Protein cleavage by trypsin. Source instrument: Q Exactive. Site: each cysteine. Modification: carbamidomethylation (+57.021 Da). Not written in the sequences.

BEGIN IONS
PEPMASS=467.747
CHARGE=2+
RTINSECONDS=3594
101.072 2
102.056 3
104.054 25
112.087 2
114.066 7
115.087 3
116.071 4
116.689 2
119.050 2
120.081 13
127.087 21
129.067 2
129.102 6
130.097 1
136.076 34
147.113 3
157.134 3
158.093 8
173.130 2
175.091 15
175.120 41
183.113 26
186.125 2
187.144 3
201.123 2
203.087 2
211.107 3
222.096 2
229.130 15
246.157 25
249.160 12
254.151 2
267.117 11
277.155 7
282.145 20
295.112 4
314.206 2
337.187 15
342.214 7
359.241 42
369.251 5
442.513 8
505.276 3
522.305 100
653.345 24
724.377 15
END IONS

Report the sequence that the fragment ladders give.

Precursor m/z 467.747, charge 2+, neutral mass 933.479 Da.

In the y series, reading runs from the C-terminus and begins at water plus a proton (19.018):
y1 175.120: +156.102 = R
y2 246.157: +71.037 = A
y3 359.241: +113.084 = L/I
y4 522.305: +163.064 = Y
y5 653.345: +131.040 = M
y6 724.377: +71.032 = A
Last y -> MH+ (whole peptide): 210.11 = an open gap

The b ions, taken from the N-terminus, build up from a proton (1.007):
b ion 211.107: +210.100 = an open gap
b ion 282.145: +71.038 = A

So far the sequence reads (210.100 Da)AMYLAR, with masses in place of the unread parts. L stands for leucine or isoleucine, which have the same mass.

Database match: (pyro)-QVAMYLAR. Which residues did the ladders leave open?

210.100: (pyro)-QV, 210.100 by calculation
The whole peptide comes to 933.474 Da, against 933.479 measured.

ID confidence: high, 99%
Identified fragments: 101.072 imm. Q; 104.054 imm. M; 112.087 imm. R-NH3; 136.076 imm. Y; 158.093 y1-NH3; 175.091 internal-AM-CO; 175.120 y1; 183.113 a2; 203.087 internal-AM; 211.107 b2; 229.130 y2-NH3; 246.157 y2; 249.160 internal-YL-CO; 254.151 a3; 267.117 internal-MY-CO; 277.155 internal-YL; 282.145 b3; 295.112 internal-MY; 342.214 y3-NH3; 359.241 y3; 505.276 y4-NH3; 522.305 y4; 653.345 y5; 724.377 y6